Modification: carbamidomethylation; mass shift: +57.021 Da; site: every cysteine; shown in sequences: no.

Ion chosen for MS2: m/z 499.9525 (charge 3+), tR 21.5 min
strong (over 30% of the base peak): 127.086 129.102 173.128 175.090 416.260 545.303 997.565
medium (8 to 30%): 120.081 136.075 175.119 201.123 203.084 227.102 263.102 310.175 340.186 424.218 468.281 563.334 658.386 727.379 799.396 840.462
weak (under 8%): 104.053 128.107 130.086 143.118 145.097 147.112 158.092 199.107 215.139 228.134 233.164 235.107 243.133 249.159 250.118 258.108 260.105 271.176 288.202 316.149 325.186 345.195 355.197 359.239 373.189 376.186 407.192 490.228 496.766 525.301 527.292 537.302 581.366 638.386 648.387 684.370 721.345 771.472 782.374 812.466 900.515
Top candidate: AMGIKPEIIEGAIR
Certainty: confident, 99%
Next best: nothing close
Molecular formula: C66H116N18O19S
Error: -1.9 ppm
Matched intensity: 41%
Cleavages seen: 12 of 13
Protein: cysteine desulfurase (Cthe_1064, A3DEB7)
Position in protein: 340-353
Protein's organism: Acetivibrio thermocellus
Stretches of unproven order: A1-M2
Ion assignments:
- 104.05: imm M
- 158.09: y1-17
- 175.09: a2
- 175.12: y1
- 203.08: b2
- 258.11: internal-EGA
- 260.11: b3
- 271.18: y2-17
- 288.20: y2
- 340.19: internal-PEI
- 345.20: a4
- 355.20: internal-KPE
- 359.24: y3
- 373.19: b4
- 416.26: y4
- 468.28: internal-IKPE
- 527.29: y5-18
- 545.30: y5
- 563.33: y10(2+)
- 648.39: y12(2+)
- 658.39: y6
- 727.38: b7
- 771.47: y7
- 812.47: a8
- 840.46: b8
- 900.52: y8
- 997.57: y9

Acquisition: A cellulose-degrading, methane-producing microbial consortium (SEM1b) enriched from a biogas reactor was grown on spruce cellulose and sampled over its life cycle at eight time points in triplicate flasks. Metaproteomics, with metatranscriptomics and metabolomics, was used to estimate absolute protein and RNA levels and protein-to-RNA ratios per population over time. Recorded for this sample: organism: SEM1b microbial consortium (Ruminiclostridium thermocellum, Coprothermobacter proteolyticus, Methanothermobacter thermautotrophicus and others); material: cells from culture; medium: spruce cellulose medium; time: 18 h. Protein cleavage by trypsin. For these measurements the instrument was Q Exactive and fragmentation was done by HCD.